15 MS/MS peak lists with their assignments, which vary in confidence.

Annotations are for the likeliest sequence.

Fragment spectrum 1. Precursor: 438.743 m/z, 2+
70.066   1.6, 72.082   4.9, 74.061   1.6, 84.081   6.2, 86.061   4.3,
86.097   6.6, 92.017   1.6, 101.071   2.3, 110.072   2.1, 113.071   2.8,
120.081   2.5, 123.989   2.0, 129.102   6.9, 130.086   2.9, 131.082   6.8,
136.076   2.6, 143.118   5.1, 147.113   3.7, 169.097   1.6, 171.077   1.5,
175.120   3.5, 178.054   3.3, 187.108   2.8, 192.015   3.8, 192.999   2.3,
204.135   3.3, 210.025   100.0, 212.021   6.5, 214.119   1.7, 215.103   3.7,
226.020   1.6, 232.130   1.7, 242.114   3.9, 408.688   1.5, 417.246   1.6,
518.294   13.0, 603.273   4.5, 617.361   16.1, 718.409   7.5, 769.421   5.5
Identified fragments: 72.082: imm. V | 74.061: imm. T | 86.097: imm. L/I | 131.082: a1 | 175.120: y1 | 232.130: a2 | 242.114: b2-H2O | 417.246: y3 | 518.294: y4 | 617.361: y5 | 718.409: y6
Assignment: (cam)-TTVTLER (very likely, 90%)
Share of listed intensity explained: 26%; Observed mass: 875.471 Da

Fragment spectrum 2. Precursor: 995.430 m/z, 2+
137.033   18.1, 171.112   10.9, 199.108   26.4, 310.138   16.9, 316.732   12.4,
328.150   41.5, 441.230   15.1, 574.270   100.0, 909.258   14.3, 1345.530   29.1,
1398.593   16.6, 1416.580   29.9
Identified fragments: 171.112: int PT-CO | 199.108: int PT | 310.138: int PTE-H2O | 328.150: int PTE | 574.270: y5 | 1345.530: b13 | 1398.593: b14-H2O | 1416.580: b14
Assignment: VEDKSDAANENGDAPTEID (toss-up, 60%)
Observed mass: 1988.845 Da

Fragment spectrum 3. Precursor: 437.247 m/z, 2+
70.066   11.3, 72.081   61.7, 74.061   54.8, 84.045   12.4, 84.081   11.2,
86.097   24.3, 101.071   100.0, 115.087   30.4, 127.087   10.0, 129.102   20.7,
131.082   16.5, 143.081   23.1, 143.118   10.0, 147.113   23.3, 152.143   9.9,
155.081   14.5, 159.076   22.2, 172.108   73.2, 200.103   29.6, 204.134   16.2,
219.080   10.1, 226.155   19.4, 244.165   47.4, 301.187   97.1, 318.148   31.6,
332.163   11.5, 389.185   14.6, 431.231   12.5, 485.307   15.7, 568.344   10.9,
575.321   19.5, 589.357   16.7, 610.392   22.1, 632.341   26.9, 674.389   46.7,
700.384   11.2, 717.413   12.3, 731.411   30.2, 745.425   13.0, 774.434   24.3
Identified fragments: 70.066: imm. P | 72.081: imm. V | 84.081: imm. K-NH3 | 86.097: imm. L/I | 101.071: a1 | 129.102: y1-H2O | 147.113: y1 | 172.108: a2 | 200.103: b2 | 219.080: int M(ox)A | 226.155: y2-H2O | 244.165: y2 | 318.148: int AVM(ox) | 332.163: int M(ox)AL | 389.185: int AVM(ox)A | 431.231: int VM(ox)AL | 575.321: y5 | 610.392: y6-CH4SO | 674.389: y6 | 745.425: y7
Assignment: (cam)-AAVM(ox)ALPK (toss-up, 55%)
Observed mass: 872.479 Da

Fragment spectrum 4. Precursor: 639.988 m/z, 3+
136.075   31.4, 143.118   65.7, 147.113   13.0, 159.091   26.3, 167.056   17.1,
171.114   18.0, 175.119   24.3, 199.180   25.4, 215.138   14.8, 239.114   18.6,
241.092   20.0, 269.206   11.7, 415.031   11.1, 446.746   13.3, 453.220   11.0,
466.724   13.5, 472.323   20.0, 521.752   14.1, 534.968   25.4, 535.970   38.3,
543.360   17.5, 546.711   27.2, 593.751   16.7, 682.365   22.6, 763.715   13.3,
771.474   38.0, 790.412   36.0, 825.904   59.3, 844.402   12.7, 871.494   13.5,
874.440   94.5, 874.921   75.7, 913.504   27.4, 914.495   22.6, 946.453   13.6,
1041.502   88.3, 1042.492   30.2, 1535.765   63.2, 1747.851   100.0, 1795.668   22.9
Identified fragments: 136.075: imm. Y | 143.118: a2 | 171.114: b2 | 175.119: y1 | 472.323: y4 | 543.360: y5 | 682.365: y11++ | 771.474: y7 | 825.904: y14++ | 874.440: y15++ | 1535.765: y13 | 1747.851: y15
Assignment: AVPDGDEYD(cam)KDIALAIR (long shot, 35%) or AVPDGDE(cam)YDKDIALAIR (long shot, 25%) or AVPDGDEYDK(cam)DIALAIR (long shot, 5%)
Same sequence; the site is what is uncertain.
Observed mass: 1916.942 Da

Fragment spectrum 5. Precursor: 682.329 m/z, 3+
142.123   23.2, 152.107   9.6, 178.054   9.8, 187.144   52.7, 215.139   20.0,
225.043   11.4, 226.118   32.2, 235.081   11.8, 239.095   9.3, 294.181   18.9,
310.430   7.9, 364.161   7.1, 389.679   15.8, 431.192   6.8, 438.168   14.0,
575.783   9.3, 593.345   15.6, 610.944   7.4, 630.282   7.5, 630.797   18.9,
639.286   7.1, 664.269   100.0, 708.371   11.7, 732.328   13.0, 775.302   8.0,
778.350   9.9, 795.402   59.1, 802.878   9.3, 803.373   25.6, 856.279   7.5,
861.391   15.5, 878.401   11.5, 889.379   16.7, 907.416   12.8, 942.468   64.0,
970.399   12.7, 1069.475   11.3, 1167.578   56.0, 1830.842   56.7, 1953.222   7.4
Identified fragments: 187.144: a2 | 215.139: b2 | 226.118: int PQ | 294.181: b3-H2O | 364.161: int PEH | 431.192: b8-NH3++ | 575.783: y9-NH3++ | 593.345: y4 | 664.269: int PEHQGD | 708.371: y5 | 795.402: y6 | 802.878: y13++ | 878.401: b8 | 907.416: y15-NH3++ | 942.468: y7 | 1167.578: y9 | 1830.842: y15
Assignment: LTPEHQGDPQFSDFK(cam)NK (long shot, 30%) or LTPEHQGDPQFSD(cam)FKNK (long shot, 5%)
Same sequence; the site is what is uncertain.
Observed mass: 2043.965 Da

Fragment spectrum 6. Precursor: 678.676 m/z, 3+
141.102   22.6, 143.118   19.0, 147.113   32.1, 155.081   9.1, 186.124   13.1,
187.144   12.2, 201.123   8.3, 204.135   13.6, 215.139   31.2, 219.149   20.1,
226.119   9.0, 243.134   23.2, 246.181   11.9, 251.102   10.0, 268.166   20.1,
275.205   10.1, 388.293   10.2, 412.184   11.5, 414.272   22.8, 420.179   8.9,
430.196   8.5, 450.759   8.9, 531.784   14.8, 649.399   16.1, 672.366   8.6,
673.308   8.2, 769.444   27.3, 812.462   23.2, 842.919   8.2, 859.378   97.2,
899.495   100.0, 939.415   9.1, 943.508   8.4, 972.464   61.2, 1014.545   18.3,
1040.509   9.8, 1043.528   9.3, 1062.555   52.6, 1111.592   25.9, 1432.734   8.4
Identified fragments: 147.113: y1 | 186.124: b1 | 251.102: int YS | 275.205: y2 | 388.293: y3 | 430.196: b7++ | 531.784: y8++ | 649.399: y5 | 672.366: y11-H2O++ | 673.308: b5 | 812.462: y6 | 859.378: b7 | 899.495: y7 | 972.464: b8 | 1062.555: y8
Assignment: (cam)-KQETEADLYSYNFLKK (toss-up, 60%) or K(cam)QETEADLYSYNFLKK (long shot, 30%)
Same sequence; the site is what is uncertain.
Source protein: Putative metalloprotease (SAMN05444388_103210, A0A1M5KTU8); Observed mass: 2033.006 Da

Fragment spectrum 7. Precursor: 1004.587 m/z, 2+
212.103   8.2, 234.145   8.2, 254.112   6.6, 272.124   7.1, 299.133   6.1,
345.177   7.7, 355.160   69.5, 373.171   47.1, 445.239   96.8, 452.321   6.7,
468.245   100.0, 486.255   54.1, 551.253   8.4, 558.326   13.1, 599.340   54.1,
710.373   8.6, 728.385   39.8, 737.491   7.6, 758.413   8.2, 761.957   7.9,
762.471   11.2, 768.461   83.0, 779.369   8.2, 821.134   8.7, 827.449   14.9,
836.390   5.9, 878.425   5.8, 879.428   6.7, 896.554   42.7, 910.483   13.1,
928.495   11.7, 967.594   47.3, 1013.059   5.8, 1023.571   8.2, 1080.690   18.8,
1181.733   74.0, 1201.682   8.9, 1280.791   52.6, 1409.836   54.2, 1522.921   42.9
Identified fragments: 212.103: int PN | 234.145: y2 | 254.112: b3-H2O | 272.124: b3 | 299.133: int PNS | 345.177: a4 | 355.160: b4-H2O | 373.171: b4 | 445.239: y4 | 452.321: int KPIL | 468.245: b5-H2O | 486.255: b5 | 558.326: y5 | 599.340: b6 | 710.373: b7-H2O | 728.385: b7 | 761.957: y14++ | 768.461: y7 | 827.449: b8 | 896.554: y8 | 910.483: b9-H2O | 928.495: b9 | 967.594: y9 | 1023.571: b10-H2O | 1181.733: y11 | 1280.791: y12 | 1409.836: y13 | 1522.921: y14
Assignment: (fo)-VSGTILEVTLAKPILPNSK (very likely, 85%)
Share of listed intensity explained: 90%; Observed mass: 2007.159 Da

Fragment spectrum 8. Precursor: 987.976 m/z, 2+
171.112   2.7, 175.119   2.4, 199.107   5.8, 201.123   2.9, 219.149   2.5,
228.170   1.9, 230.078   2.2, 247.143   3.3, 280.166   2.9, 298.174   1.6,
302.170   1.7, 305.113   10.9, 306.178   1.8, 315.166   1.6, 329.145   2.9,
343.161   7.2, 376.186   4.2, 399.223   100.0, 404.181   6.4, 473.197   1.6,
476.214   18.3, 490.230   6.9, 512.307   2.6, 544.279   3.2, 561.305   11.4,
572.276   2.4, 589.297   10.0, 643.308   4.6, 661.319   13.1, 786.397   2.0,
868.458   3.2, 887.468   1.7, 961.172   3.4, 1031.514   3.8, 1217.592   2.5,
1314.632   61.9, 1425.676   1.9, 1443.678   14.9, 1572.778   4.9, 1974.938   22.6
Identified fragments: 175.119: y1 | 305.113: b2 | 376.186: a3 | 404.181: b3 | 643.308: b5-H2O | 661.319: b5 | 887.468: y7 | 1031.514: y9 | 1314.632: y12 | 1425.676: y13-H2O | 1443.678: y13 | 1974.938: parent
Assignment: (fo)-FEVKEPGEGSTAYTYIR (very likely, 85%)
Share of listed intensity explained: 41%; Observed mass: 1973.937 Da

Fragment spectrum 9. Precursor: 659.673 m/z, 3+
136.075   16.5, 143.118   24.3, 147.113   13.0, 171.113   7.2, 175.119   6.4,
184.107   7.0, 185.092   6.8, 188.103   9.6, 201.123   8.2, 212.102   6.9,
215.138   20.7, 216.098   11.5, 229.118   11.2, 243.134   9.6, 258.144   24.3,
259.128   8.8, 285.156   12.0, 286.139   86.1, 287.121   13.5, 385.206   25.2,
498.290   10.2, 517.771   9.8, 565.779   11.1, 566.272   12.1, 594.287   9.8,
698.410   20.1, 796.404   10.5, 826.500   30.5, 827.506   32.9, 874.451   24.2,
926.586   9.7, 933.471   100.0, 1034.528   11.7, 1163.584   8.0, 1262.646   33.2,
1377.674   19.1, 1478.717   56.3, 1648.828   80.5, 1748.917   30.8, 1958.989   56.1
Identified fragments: 136.075: imm. Y | 175.119: y1 | 212.102: b2-H2O | 258.144: int TVG | 517.771: y9++ | 796.404: y14++ | 874.451: y16++ | 1034.528: y9 | 1163.584: y10 | 1262.646: y11 | 1377.674: y12 | 1478.717: y13 | 1648.828: y15
Assignment: QTVGLTDVEVTYS(fo)RPGAR (likely, 80%) or QTVGLTDVEVT(fo)YSRPGAR (long shot, 5%)
Same sequence; the site is what is uncertain.
Observed mass: 1975.997 Da

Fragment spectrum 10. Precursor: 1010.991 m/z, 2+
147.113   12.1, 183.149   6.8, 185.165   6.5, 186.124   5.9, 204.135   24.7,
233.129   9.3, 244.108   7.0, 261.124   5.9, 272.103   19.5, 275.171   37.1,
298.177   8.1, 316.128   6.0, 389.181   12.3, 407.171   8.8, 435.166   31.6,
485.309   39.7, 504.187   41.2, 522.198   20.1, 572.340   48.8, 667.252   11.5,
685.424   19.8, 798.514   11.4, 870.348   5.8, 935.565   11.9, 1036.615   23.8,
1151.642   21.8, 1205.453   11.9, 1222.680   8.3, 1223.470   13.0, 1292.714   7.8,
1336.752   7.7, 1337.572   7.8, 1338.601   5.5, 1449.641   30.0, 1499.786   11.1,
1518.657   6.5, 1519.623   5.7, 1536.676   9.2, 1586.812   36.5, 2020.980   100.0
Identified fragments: 147.113: y1 | 186.124: y2-H2O | 204.135: y2 | 244.108: a2 | 272.103: b2 | 275.171: y3 | 298.177: int ISP | 407.171: a3 | 435.166: b3 | 485.309: y5 | 504.187: b4-H2O | 522.198: b4 | 572.340: y6 | 667.252: b5-H2O | 685.424: y7 | 798.514: y8 | 870.348: b7 | 935.565: y9 | 1036.615: y10 | 1151.642: y11 | 1222.680: y12 | 1223.470: b10 | 1449.641: b12 | 1499.786: y14 | 1518.657: b13-H2O | 1536.676: b13 | 1586.812: y15 | 2020.980: parent
Assignment: (fo)-GWYSYNADTHIISPIAGK (very likely, 85%)
Share of listed intensity explained: 87%; Source protein: Hypothetical lipoprotein (Fjoh_0248, A5FND4); Observed mass: 2019.967 Da

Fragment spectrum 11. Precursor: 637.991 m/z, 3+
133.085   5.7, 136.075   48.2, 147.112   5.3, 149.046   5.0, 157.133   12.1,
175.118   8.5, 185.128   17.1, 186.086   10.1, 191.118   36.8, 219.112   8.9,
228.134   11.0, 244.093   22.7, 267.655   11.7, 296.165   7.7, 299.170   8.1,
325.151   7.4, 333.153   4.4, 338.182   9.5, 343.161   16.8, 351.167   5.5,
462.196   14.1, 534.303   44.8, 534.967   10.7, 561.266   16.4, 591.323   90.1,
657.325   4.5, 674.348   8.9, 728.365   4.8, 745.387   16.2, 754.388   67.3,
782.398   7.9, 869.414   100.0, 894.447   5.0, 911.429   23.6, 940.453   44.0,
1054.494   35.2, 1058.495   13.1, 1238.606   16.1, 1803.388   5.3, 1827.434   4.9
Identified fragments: 136.075: imm. Y | 157.133: int IA-CO | 175.118: y1 | 185.128: int IA | 186.086: int NA | 191.118: a2 | 219.112: b2 | 228.134: int LN | 244.093: int NE | 267.655: y4++ | 296.165: y5++ | 299.170: int ALN | 325.151: int NEV-H2O | 333.153: b3 | 338.182: y2 | 343.161: int NEV | 462.196: b4 | 534.303: y4 | 561.266: b5 | 591.323: y5 | 657.325: b6-NH3 | 674.348: b6 | 728.365: b7-NH3 | 745.387: b7 | 754.388: y6 | 869.414: y7 | 940.453: y8 | 1054.494: y9 | 1238.606: y11
Assignment: AFNEVIALNAS(fo)YGPVYR (very likely, 90%)
Share of listed intensity explained: 88%; Source protein: Tetratricopeptide repeat-containing protein (SAMN05444388_1117, A0A1M5T6F1); Observed mass: 1910.951 Da

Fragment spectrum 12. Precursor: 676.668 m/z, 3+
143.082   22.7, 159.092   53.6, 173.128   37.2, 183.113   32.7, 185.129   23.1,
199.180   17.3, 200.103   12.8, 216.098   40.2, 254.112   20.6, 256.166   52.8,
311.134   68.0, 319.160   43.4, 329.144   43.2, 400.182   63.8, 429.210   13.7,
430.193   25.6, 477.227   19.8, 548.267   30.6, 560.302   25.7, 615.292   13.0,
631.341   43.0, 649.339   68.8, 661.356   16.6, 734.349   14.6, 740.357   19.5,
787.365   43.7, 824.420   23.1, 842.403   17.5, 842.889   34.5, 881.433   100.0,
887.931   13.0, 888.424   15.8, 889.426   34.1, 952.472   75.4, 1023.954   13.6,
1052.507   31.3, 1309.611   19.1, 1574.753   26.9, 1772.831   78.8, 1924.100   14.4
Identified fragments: 143.082: b2 | 256.166: b3 | 319.160: y2 | 429.210: y3-H2O | 430.193: y3-NH3 | 560.302: y4 | 631.341: y5 | 787.365: y12++ | 842.403: y13-H2O++ | 842.889: y13-NH3++ | 889.426: y7 | 1309.611: y10 | 1772.831: y14
Assignment: AALAQYTEKYEEALQD(cam)K (likely, 70%)
Observed mass: 2026.982 Da

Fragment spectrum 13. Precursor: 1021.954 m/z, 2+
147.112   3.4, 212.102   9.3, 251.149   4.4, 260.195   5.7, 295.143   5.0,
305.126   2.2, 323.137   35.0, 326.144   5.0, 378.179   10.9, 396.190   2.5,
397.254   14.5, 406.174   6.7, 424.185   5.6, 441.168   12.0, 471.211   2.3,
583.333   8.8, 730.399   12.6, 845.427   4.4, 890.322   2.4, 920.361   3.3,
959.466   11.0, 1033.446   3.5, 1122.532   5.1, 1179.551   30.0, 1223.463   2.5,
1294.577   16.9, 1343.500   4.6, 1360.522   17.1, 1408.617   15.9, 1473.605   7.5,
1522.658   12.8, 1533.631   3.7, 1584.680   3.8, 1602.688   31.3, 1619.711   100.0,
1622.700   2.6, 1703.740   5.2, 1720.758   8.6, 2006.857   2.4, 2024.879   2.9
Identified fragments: 147.112: y1 | 212.102: int PN | 251.149: int HI | 260.195: y2 | 295.143: a2 | 305.126: b2-H2O | 323.137: b2 | 326.144: int PNN | 396.190: a3 | 397.254: y3 | 406.174: b3-H2O | 424.185: b3 | 441.168: int PNND | 471.211: int FWH | 583.333: y4 | 730.399: y5 | 845.427: y6 | 959.466: y7 | 1122.532: y8 | 1179.551: y9 | 1294.577: y10 | 1408.617: y11 | 1522.658: y12 | 1602.688: y13-NH3 | 1619.711: y13 | 1703.740: y14-NH3 | 1720.758: y14
Assignment: (fo)-FFTPNNDGYNDFWHIK (likely, 80%)
Observed mass: 2041.893 Da

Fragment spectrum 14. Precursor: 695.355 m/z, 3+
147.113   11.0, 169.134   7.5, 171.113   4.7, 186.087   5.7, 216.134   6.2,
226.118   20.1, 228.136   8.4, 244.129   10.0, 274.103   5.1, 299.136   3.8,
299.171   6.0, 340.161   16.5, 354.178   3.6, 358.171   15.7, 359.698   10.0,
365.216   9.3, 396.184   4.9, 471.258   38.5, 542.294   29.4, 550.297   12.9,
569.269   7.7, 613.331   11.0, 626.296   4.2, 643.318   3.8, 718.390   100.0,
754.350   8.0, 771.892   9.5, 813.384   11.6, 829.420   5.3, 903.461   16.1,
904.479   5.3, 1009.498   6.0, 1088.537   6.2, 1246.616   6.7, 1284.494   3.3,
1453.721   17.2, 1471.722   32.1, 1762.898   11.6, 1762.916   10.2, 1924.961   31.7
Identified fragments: 147.113: y1 | 186.087: int GQ | 216.134: a2 | 226.118: b2-H2O | 228.136: int NI | 244.129: b2 | 299.171: int NIA | 340.161: b3-H2O | 354.178: int GQPA | 358.171: b3 | 359.698: y8++ | 365.216: y3 | 471.258: b4 | 542.294: b5 | 550.297: y6 | 569.269: int PQTGGQ | 613.331: b6 | 718.390: y8 | 771.892: y17++ | 829.420: y9-NH3 | 903.461: y10 | 1088.537: y12 | 1246.616: y14 | 1453.721: y16-H2O | 1471.722: y16
Assignment: (cam)-VSNIAAPQTGGQGQPAGGAFAK (likely, 75%)
Observed mass: 2083.043 Da

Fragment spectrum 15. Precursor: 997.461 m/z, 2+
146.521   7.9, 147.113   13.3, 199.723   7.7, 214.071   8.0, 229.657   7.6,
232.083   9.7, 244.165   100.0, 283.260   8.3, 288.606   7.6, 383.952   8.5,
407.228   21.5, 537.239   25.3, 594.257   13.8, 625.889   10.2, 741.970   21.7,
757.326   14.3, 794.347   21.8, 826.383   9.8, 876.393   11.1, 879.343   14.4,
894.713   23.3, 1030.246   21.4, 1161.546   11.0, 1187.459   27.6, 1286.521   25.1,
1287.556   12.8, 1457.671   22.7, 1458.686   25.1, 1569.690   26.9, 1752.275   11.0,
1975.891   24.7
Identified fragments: 147.113: y1 | 244.165: y2 | 407.228: y3 | 537.239: b5 | 594.257: b6 | 757.326: b7 | 794.347: b15++ | 826.383: y15++ | 1187.459: b11 | 1286.521: b12 | 1457.671: y13 | 1458.686: y13 isotope | 1569.690: b15-H2O
Assignment: (fo)-NSIGHGYEDEGVTVTYPK (likely, 65%) or NS(fo)IGHGYEDEGVTVTYPK (long shot, 25%)
Same sequence; the site is what is uncertain.
Source protein: Peptidase family M1 (SAMN05444388_101750, A0A1M5H924); Observed mass: 1992.907 Da

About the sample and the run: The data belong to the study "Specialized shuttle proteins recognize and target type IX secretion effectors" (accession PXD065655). The sample was prepared from Flavobacterium johnsoniae. Cleavage enzyme: trypsin. For these measurements the instrument was Q Exactive Plus. The peak lists were processed by MaxQuant, which moves fragments of known charge to their 1+ m/z.